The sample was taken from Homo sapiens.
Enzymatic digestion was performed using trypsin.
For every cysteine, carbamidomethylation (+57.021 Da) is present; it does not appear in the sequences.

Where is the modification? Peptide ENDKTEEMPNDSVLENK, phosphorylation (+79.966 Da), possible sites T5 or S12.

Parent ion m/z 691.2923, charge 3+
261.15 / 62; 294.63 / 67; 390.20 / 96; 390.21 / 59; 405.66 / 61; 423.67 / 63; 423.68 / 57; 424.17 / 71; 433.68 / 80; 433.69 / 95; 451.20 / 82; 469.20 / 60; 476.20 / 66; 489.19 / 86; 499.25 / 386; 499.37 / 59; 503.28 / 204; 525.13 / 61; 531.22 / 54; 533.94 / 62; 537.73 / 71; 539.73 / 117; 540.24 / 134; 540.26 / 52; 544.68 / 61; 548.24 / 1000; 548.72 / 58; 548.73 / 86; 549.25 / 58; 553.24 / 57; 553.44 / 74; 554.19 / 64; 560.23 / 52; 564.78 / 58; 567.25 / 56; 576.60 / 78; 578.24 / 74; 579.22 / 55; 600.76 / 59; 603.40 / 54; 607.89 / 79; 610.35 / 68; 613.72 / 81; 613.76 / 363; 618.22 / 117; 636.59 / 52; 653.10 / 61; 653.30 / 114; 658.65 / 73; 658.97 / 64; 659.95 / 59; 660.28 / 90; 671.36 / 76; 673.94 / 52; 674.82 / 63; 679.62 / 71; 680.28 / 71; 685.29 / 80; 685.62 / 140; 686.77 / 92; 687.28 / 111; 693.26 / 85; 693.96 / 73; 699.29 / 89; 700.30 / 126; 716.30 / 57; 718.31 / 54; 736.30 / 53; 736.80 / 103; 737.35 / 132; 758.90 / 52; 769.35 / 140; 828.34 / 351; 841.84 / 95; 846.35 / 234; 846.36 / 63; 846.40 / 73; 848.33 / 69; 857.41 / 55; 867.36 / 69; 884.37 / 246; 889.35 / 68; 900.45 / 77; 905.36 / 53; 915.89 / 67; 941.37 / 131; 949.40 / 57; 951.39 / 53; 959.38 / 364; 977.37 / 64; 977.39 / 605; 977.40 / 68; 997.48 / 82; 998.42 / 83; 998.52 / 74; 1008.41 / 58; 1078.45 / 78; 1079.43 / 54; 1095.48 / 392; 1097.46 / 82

The modification is located at S12, i.e. ENDKTEEMPNDS[Phospho]VLENK. S12 accounts for y9(2+) at 548.24, b8 at 977.39 and y9 at 1095.48, which T5 cannot do.

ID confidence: almost certain
Fragment assignments:
- 294.63: b5(2+)
- 390.20: y3
- 423.68: b7(2+)
- 433.68: y7-H2O(2+)
- 469.20: b4-H2O
- 489.19: b8(2+)
- 499.25: y9-H3PO4(2+)
- 503.28: y4
- 537.73: b9(2+)
- 539.73: y9-NH3(2+)
- 540.24: y9-NH3(2+) M+1
- 548.24: y9(2+)
- 564.78: y10-H3PO4(2+)
- 613.76: y10(2+)
- 671.36: y6-H3PO4
- 685.29: precursor-H2O(3+)
- 685.62: precursor-NH3(3+)
- 686.77: b12-H3PO4(2+)
- 687.28: b12-H3PO4(2+) M+1
- 699.29: b6-H2O
- 736.30: b13-H3PO4(2+)
- 769.35: y6
- 828.34: b7-H2O
- 841.84: b14(2+)
- 846.35: b7
- 867.36: y7-NH3
- 884.37: y7
- 900.45: y8-H3PO4
- 949.40: a8
- 959.38: b8-H2O
- 977.39: b8
- 997.48: y9-H3PO4
- 998.42: y8
- 1078.45: y9-NH3
- 1095.48: y9